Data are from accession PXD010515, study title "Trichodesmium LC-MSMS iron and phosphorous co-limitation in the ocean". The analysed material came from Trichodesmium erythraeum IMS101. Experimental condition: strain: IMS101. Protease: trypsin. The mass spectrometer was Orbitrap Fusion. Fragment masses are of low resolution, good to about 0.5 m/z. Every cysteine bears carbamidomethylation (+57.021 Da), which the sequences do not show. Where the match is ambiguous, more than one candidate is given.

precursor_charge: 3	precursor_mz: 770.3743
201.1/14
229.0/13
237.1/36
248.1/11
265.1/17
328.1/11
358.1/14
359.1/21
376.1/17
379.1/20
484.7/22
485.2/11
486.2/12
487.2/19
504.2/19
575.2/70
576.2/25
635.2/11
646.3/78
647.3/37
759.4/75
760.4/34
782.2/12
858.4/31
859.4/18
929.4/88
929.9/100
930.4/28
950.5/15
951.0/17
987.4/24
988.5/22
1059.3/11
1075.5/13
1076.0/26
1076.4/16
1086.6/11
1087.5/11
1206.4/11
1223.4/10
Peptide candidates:
- TYNFSGFSDGFVEVLAAQQTK 0.99
Formula: C105H153N25O34; Precursor mass error: -0.0 ppm; Bond coverage: 12 of 20; From protein: Glucose-1-phosphate adenylyltransferase (Tery_4395, Q10WJ1); Residues: 71-91; Species: Trichodesmium erythraeum; Residues the ladder does not order: T1-Y2, F4-G10, T20-K21
Ion assignments:
646.3  y6
759.4  y7
575.2  y5
647.3  y6 iso1
237.1  a2
760.4  y7 iso1
858.4  y8
576.2  y5 iso1
987.4  y9
359.1  y3-NH3
379.1  b3
504.2  y4
487.2  y4-NH3
859.4  y8 iso1
265.1  b2
376.1  y3
1076.4  b10
358.1  y3-H2O
486.2  y4-H2O
248.1  y2
1086.6  y10
1206.4  b11-NH3
1059.3  b10-NH3
1223.4  b11